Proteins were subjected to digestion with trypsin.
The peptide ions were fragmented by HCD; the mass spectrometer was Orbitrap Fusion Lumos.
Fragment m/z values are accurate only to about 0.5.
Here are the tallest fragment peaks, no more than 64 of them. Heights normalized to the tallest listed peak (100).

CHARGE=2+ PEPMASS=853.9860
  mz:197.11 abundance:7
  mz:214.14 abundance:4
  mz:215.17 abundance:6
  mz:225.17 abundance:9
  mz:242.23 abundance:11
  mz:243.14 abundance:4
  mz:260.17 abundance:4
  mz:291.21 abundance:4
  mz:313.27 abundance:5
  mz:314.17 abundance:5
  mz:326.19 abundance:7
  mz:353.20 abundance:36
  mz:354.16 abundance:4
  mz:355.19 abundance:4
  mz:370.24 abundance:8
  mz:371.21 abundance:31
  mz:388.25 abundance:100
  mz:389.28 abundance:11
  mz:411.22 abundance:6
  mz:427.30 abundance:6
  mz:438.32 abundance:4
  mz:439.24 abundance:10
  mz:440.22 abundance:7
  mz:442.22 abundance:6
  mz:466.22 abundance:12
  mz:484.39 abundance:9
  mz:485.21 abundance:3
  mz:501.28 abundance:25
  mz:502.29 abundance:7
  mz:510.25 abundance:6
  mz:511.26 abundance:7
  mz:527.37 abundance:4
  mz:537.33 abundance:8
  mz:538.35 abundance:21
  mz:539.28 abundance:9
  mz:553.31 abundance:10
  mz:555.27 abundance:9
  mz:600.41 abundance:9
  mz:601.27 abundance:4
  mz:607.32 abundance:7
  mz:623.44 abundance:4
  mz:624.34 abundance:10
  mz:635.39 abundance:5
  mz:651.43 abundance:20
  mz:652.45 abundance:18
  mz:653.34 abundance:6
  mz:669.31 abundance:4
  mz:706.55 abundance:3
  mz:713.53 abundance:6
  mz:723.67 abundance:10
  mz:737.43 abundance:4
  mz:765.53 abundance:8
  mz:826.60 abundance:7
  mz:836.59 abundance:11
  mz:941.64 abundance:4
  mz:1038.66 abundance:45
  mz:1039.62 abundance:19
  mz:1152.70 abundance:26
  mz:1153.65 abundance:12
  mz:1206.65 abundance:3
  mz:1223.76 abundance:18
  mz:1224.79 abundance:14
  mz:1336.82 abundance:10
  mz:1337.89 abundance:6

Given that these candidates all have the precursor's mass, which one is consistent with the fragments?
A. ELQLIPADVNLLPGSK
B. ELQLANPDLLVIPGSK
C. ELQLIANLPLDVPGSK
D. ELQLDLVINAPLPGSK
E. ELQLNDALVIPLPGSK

It's B: ELQLANPDLLVIPGSK. b and y ions that find a matching peak: 11 for A, 17 for B, 9 for C, 12 for D and 12 for E.

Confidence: confident, 99%
Peak identities: {"y4": 388.25, "y10": 1038.66, "b3-H2O": 353.20, "b3": 371.21, "y11": 1152.70, "y5": 501.28, "b5-NH3": 538.35, "b6-H2O": 651.43, "y10 13C": 1039.62, "y12": 1223.76, "y12 13C": 1224.79, "b4-H2O": 466.22, "y11 13C": 1153.65, "y4 13C": 389.28, "y13": 1336.82, "y6": 600.41, "b4": 484.39, "b5-NH3 13C": 539.28, "b2-H2O": 225.17, "b5": 555.27, "b5-H2O": 537.33, "y4-H2O": 370.24, "y5 13C": 502.29, "y8": 826.60, "y13 13C": 1337.89, "a2": 215.17, "y7": 713.53, "b6": 669.31, "y9": 941.64, "b2": 243.14, "y3": 291.21, "a5": 527.37, "y6 13C": 601.27, "b4 13C": 485.21}